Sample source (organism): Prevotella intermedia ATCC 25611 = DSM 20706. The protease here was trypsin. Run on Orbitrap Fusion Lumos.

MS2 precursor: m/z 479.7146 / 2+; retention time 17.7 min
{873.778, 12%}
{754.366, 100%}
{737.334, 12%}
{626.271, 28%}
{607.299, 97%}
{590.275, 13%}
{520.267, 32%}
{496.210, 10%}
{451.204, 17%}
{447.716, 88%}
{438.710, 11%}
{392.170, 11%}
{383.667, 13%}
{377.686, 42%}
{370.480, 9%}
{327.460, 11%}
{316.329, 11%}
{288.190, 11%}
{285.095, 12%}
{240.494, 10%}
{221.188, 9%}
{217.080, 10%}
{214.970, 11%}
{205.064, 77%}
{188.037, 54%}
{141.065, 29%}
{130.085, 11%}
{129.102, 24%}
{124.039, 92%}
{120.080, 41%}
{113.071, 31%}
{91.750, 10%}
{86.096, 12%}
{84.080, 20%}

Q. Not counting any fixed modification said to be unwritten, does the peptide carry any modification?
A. Yes. Modification entry: oxidation on M2 and carbamidomethylation on C6.

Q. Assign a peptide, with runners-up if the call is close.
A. {"GM[+15.9949]FSGC[+57.0215]RK": "almost certain, 99%"}

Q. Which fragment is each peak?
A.
520.267: y4
607.299: y5
754.366: y6
377.686: y6²⁺
451.204: y7²⁺
205.064: b2
129.102: y1-H2O
130.085: y1-NH3
590.275: y5-NH3
737.334: y6-NH3
141.065: b2-CH4SO
447.716: precursor-CH4SO²⁺
84.080: imm(K-NH3)
120.080: imm(F)

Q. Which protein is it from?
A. BspA family leucine-rich repeat surface protein (CUB97_00950, A0A2M8M6Z6), residues 524 to 531; number of other genes with the same peptide: 13.

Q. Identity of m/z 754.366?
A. mz=754.366; ion=y6; description=the last 6 residues (FSGCRK), charge 1+

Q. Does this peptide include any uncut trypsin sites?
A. The sequence shows 1: after R7.

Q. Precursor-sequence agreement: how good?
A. Theoretical m/z = 479.7153, thus error = -1.5 ppm.